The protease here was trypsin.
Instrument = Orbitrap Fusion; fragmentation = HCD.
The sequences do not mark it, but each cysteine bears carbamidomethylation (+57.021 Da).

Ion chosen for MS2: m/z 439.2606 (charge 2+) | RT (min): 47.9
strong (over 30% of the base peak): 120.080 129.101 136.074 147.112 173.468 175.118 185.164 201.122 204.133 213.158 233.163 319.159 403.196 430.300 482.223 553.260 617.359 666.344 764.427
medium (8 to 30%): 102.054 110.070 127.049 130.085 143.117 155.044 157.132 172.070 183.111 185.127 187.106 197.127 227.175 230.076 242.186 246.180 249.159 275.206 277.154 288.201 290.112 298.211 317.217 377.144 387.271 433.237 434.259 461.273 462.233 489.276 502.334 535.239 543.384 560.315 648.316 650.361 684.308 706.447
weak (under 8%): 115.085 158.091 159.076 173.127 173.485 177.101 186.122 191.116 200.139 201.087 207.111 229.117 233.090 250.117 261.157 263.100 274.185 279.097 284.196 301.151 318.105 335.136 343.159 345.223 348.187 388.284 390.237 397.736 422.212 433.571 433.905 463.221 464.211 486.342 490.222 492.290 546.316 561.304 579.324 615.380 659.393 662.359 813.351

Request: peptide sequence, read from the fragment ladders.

Precursor: m/z 439.2606; charge: 2+; neutral mass: 876.507 Da.

From the C-terminus, the y series, with water plus one proton (19.018) as its origin:
y1 147.112: +128.094 = K
y2 246.180: +99.068 = V
y3 317.217: +71.037 = A
y4 430.300: +113.083 = L/I
y5 543.384: +113.084 = L/I
y6 706.447: +163.063 = Y
Remainder from the last y ion to MH+: 171.07 = a gap consistent with G + N

b series | from N-terminus | start H+ (1.007):
b2 172.070: +171.063 = a gap consistent with G + N
b3 335.136: +163.066 = Y
b5 561.304: +226.168 = possibly L/I + L/I
The whole peptide (MH+ - H2O) lies 298.20 above the last b ion, matching a stretch of undetermined residues

What the steps support is [gap 171.063]YLLAVK; they leave the rest open. Read L as L or I.

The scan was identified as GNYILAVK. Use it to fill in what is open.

GN weighs 171.064, for the gap of 171.063.
Its calculated mass is 876.507 Da, and the precursor gives 876.507.

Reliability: 99%
Identified fragments: 129.101 is y1-H2O; 130.085 is y1-NH3; 136.074 is imm Y; 147.112 is y1; 155.044 is b2-NH3; 172.070 is b2; 246.180 is y2; 317.217 is y3; 318.105 is b3-NH3; 335.136 is b3; 430.300 is y4; 543.384 is y5; 561.304 is b5; 706.447 is y6